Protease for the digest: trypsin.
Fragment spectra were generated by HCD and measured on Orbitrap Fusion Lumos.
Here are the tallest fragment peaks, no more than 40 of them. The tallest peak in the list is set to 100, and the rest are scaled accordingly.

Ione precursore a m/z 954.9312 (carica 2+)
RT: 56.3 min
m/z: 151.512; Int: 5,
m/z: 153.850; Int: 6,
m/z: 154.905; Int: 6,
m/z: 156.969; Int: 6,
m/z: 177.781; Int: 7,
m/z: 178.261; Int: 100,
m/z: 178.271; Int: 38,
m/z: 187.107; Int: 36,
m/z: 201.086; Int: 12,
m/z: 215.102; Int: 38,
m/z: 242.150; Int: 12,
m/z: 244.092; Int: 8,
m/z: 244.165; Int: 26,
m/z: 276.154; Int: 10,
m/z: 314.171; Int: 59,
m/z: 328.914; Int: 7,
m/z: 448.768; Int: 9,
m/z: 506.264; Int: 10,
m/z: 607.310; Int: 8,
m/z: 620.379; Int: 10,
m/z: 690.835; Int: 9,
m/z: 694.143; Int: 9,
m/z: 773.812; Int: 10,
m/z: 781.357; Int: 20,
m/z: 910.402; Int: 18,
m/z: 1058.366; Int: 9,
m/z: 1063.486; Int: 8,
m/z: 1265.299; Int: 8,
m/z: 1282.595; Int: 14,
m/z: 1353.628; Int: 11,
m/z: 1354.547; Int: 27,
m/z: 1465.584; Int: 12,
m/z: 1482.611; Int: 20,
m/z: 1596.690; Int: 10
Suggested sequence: DVVIQDDDVEC[+71.0371]TMVEK
Assignment confidence: 90%
Modified residues: propionamide on C11
Formula: C78H129N19O32S2
Bonds covered: 9 of 15
Peak labels: 314.171: b3; 215.102: b2; 187.107: a2; 1354.547: y11; 1482.611: y12; 781.357: y6; 910.402: y7; 1465.584: y12-NH3; 242.150: int(IQ); 276.154: y2; 506.264: y4; 607.310: y5; 244.092: int(QD)